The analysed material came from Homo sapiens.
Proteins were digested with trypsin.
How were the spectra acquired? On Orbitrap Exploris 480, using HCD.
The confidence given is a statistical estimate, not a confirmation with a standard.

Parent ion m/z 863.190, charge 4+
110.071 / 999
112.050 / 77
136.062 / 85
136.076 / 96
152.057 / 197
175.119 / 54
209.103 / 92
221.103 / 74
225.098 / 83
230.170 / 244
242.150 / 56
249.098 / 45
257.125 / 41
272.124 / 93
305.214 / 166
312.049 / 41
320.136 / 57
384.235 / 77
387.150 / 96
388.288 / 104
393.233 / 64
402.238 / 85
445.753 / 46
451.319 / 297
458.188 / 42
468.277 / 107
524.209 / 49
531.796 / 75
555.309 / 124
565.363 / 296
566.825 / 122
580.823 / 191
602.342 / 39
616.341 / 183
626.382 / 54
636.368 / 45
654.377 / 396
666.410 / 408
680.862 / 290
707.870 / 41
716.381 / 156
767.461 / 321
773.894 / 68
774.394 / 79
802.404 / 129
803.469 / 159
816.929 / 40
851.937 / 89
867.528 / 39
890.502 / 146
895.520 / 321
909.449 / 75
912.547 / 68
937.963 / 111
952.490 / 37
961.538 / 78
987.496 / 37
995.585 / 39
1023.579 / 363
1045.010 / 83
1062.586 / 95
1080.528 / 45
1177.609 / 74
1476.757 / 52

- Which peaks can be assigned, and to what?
  - 451.319: y1
- 565.363: y2
- 666.410: y3
- 803.469: y4
- 402.238: y4²⁺
- 890.502: y5
- 445.753: y5²⁺
- 961.538: y6
- 1062.586: y7
- 531.796: y7²⁺
- 1177.609: y8
- 1476.757: y11
- 816.929: y13²⁺
- 952.490: y16²⁺
- 468.277: b1
- 555.309: b2
- 654.377: b3
- 767.461: b4
- 895.520: b5
- 1023.579: b6
- 580.823: b7²⁺
- 616.341: b8²⁺
- 680.862: b9²⁺
- 716.381: b10²⁺
- 773.894: b11²⁺
- 802.404: b12²⁺
- 851.937: b13²⁺
- 909.449: b14²⁺
- 937.963: b15²⁺
- 987.496: b16²⁺
- 1045.010: b17²⁺
- 1080.528: b18²⁺
- 393.233: y4-H2O²⁺
- 636.368: b3-H2O
- 707.870: b10-NH3²⁺
- 626.382: a3
- 867.528: a5
- 995.585: a6
- 209.103: int HA
- 225.098: int SH
- 242.150: int LQ
- 257.125: int QQ
- 272.124: int AEA
- 387.150: int AEAN[Deamidated]
- 110.071: Imm-H
- 136.076: Imm-Y
- 305.214: intact tag
- 774.394: b11²⁺ iso1

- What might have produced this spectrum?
  1) [TMTpro]-YSVLQQHAEAN[Deamidated]GVDGVDALDTASHTNK[TMTpro]: firm

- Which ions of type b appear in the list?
  b1, b2, b3, b4, b5, b6, b7, b8, b9, b10, b11, b12, b13, b14, b15, b16, b17 and b18.

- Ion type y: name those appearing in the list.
  y1, y2, y3, y4, y5, y6, y7, y8, y11, y13 and y16.

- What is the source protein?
  Sortilin (SORT1, Q99523), residues 792 to 818.

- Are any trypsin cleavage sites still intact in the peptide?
  Missed sites: 0.